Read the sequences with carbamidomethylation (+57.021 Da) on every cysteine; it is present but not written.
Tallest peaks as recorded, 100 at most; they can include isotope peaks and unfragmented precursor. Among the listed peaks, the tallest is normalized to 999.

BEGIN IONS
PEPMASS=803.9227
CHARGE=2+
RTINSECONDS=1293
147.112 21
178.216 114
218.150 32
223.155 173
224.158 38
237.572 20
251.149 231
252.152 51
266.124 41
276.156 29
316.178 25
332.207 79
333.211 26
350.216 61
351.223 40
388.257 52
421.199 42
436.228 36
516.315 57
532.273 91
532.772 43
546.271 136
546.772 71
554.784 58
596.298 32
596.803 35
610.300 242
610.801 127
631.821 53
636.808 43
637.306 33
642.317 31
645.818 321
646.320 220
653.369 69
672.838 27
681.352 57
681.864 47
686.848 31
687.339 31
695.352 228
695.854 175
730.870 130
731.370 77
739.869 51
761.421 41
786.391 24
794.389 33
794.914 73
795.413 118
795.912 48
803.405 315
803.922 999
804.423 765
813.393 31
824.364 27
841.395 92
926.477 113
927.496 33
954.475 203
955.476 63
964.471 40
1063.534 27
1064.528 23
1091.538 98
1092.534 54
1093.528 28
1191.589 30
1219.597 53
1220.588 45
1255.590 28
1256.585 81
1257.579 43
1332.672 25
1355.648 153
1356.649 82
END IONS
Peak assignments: 147.112 [y1], 218.150 [y2], 223.155 [internal HL-CO], 224.158 [internal HL-CO M+1], 251.149 [internal HL], 252.152 [internal HL M+1], 266.124 [internal HQ], 388.257 [y4], 421.199 [b8++], 436.228 [internal HQAV], 516.315 [y5], 546.271 [b10++], 546.772 [b10++ M+1], 610.300 [b11++], 610.801 [b11++ M+1], 636.808 [b12-H2O++], 637.306 [b12-H2O++ M+1], 645.818 [b12++], 646.320 [b12++ M+1], 653.369 [y6], 695.352 [b13++], 695.854 [b13++ M+1], 730.870 [b14++], 731.370 [b14++ M+1], 794.914 [precursor-H2O++], 795.413 [precursor-NH3++], 795.912 [precursor-NH3++ M+1], 803.922 [precursor++], 804.423 [precursor++ M+1], 813.393 [a8], 824.364 [b8-NH3], 841.395 [b8], 926.477 [a9], 954.475 [b9], 955.476 [b9 M+1], 1063.534 [a10], 1064.528 [a10 M+1], 1091.538 [b10], 1092.534 [b10 M+1], 1093.528 [b10 M+2], 1219.597 [b11]
Suggested sequence: RGSNTTSHLHQAVAK
Confidence: confident
Mods: none
Formula: C66H111N25O22
Matched intensity: 74%
Bonds covered: 7 of 14
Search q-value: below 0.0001
Observed mass: 1605.831 Da

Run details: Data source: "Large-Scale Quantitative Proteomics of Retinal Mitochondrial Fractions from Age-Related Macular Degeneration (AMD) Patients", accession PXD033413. Origin (species): Homo sapiens. Experimental condition: material: retinal pigment epithelium, organelle-enriched fraction; clinical group: early AMD (Minnesota Grading System stage 2). Cleavage enzyme: trypsin. The instrument used was Orbitrap Fusion Lumos.